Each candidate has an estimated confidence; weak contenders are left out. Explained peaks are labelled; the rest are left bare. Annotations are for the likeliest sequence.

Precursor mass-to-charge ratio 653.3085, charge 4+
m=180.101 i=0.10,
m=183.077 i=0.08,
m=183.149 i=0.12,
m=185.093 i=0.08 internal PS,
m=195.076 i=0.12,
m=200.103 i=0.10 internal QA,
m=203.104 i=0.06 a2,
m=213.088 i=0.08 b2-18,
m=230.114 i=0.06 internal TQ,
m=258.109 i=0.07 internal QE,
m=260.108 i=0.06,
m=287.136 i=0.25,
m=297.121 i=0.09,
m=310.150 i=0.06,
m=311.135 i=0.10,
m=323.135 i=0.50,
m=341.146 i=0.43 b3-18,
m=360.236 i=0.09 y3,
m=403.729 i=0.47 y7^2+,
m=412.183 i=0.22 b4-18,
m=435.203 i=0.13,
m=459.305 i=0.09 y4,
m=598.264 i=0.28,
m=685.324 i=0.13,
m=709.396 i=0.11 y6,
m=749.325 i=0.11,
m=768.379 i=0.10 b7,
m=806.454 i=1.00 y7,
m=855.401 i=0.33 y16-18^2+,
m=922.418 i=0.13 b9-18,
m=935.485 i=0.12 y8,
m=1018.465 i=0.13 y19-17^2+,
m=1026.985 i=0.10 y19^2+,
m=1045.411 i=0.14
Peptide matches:
1. ETQAQPLDGDHNPGSQEPSYVGKR	90%
Modifications: none
Molecular formula: C109H168N34O41
Share of listed intensity explained: 62%
Backbone bonds with an ion: 7 of 23
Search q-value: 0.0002
Measured neutral mass: 2609.205 Da
Stretches of unproven order: E1-Q5, P6-L7, D8-Q16, S19-Y20, G22-R24

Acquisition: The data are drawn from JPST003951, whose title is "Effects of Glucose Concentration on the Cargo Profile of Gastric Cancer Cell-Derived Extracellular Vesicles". Species of origin: Mus musculus. Cleavage enzyme: trypsin. What were the spectra measured on? Q Exactive.